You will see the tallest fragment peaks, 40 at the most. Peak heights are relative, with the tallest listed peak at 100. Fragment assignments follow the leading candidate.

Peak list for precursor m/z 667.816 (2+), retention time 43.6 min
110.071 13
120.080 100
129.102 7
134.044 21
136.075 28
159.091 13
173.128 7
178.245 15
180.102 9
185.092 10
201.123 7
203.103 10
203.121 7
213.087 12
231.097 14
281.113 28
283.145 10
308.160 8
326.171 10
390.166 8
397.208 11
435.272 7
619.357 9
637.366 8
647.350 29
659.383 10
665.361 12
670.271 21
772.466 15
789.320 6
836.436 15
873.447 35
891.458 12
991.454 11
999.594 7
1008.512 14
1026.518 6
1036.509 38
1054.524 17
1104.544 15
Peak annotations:
134.044 → y1
281.113 → y2
670.271 → y5
991.454 → y8
1104.544 → y9
231.097 → b2
665.361 → b6
891.458 → b8
1054.524 → b9
789.320 → y6-H2O
213.087 → b2-H2O
326.171 → b3-H2O
397.208 → b4-H2O
647.350 → b6-H2O
873.447 → b8-H2O
1036.509 → b9-H2O
203.103 → a2
637.366 → a6
390.166 → int PEY
435.272 → int LALH
110.071 → H immonium
120.080 → F immonium
136.075 → Y immonium
Best candidate: ETLALHPEYFD
ID confidence: confident
Alternative assignments: none
Modifications: none; Cleavage: one end was not made by the enzyme

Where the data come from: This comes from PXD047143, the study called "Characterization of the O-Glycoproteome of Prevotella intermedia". The sample under study is from Prevotella intermedia ATCC 25611 = DSM 20706. The sample: strain: ATCC 25611. Proteolysis: trypsin. Instrument used: Orbitrap Fusion Lumos.